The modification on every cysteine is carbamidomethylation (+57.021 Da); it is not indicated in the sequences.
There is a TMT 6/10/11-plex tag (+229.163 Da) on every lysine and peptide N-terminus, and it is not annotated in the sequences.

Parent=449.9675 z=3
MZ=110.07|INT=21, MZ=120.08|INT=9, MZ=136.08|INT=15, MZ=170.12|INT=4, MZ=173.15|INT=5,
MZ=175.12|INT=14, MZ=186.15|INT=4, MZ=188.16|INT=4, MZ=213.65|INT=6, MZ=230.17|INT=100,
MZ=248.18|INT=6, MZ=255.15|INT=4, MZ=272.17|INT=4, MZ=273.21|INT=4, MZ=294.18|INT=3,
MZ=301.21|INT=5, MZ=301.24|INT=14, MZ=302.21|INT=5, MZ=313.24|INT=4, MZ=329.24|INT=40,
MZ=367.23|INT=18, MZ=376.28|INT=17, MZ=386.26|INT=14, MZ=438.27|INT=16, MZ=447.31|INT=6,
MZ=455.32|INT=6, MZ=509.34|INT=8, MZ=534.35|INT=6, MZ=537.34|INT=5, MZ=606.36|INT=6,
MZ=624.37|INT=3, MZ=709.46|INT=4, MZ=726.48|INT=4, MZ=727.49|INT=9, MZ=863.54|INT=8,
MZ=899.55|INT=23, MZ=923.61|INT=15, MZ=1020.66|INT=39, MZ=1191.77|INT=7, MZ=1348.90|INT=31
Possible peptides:
1) VPPVPKPR (0.99)
PTMs: only the fixed ones; Formula: C58[13C]8H112N14[15N]2O13; Theoretical neutral mass: 1346.8804 Da; Share of listed intensity explained: 36%; Backbone bonds with an ion: 4 of 7; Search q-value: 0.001; Neutral mass: 1346.881 Da; Stretches of unproven order: P2-V4, P5-K6
Fragment ions:
m/z 175.12: y(1)
m/z 272.17: y(2)
m/z 726.48: y(4)
m/z 329.24: b(1)
m/z 255.15: y(2)-NH3
m/z 709.46: y(4)-NH3
m/z 301.24: a(1)
m/z 230.17: intact tag

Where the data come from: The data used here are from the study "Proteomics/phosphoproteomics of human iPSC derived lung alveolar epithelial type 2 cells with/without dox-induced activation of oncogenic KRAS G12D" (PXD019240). Species sampled: Homo sapiens. Experimental condition: strain: iPSC line with NKX2-1 GFP and SFTPC tdTomato reporters; material: iPSC-derived alveolar epithelial type 2 cells; genotype: doxycycline-inducible KRAS G12D in AAVS1; extract: whole proteome; tmt mix: doxycycline vs vehicle. The peptides result from digestion with trypsin. The experiment used Q Exactive HF-X as its mass spectrometer. Multiply charged fragments may be listed at their singly charged m/z, since the data were charge-deconvoluted.